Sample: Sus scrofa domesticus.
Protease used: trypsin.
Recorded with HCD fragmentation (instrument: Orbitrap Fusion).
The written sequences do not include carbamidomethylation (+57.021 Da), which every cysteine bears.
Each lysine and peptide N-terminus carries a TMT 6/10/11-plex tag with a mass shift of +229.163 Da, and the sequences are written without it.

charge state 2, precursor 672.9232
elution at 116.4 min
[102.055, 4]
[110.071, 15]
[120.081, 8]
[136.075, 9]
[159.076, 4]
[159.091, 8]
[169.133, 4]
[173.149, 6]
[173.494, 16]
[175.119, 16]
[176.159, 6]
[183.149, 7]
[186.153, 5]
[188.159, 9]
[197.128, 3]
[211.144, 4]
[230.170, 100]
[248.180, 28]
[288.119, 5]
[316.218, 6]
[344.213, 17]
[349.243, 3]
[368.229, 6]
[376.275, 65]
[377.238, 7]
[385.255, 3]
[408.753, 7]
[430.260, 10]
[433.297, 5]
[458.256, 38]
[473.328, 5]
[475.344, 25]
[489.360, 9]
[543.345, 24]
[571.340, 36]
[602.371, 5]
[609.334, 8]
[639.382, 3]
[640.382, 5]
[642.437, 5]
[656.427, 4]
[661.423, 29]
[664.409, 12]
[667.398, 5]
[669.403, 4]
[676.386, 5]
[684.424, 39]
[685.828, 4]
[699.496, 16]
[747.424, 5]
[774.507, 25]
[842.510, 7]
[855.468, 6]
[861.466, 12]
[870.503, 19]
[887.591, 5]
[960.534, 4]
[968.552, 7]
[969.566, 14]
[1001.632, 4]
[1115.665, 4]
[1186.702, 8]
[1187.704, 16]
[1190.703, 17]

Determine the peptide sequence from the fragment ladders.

A precursor at m/z 672.9232 with charge 2+ means a neutral mass of 1343.832 Da.

Start at 19.018 (water plus a proton) and follow the y series from the C-terminus:
y1 376.275: +357.257 = K(+229.16)
y2 475.344: +99.069 = V
y3 661.423: +186.079 = W
y4 774.507: +113.084 = L/I
y5 887.591: +113.084 = L/I
y6 1001.632: +114.041 = N
Taking the last y ion from MH+ leaves 343.21 = N with the terminal +229.16

The b-ion series, read from the N-terminus, with a start of 1.007 (one proton):
b1 344.213: +343.206 = N with the terminal +229.16
b2 458.256: +114.043 = N
b3 571.340: +113.084 = L/I
b4 684.424: +113.084 = L/I
b5 870.503: +186.079 = W
b6 969.566: +99.063 = V
Remaining mass between the last b ion and MH+ - H2O: 357.26 = K(+229.16)

Match: NNILWVK, calculated mass 1343.833 Da. The steps do not tell L from I, so the letters chosen there are not shown by the ladders.

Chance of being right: 99%
Fragment annotation:
- 376.275: y1
- 475.344: y2
- 661.423: y3
- 774.507: y4
- 887.591: y5
- 1001.632: y6
- 344.213: b1
- 458.256: b2
- 571.340: b3
- 684.424: b4
- 870.503: b5
- 969.566: b6
- 667.398: b4-NH3
- 316.218: a1
- 430.260: a2
- 543.345: a3
- 656.427: a4
- 842.510: a5
- 664.409: parent-NH3^2+
- 159.091: immonium W
- 230.170: tag ion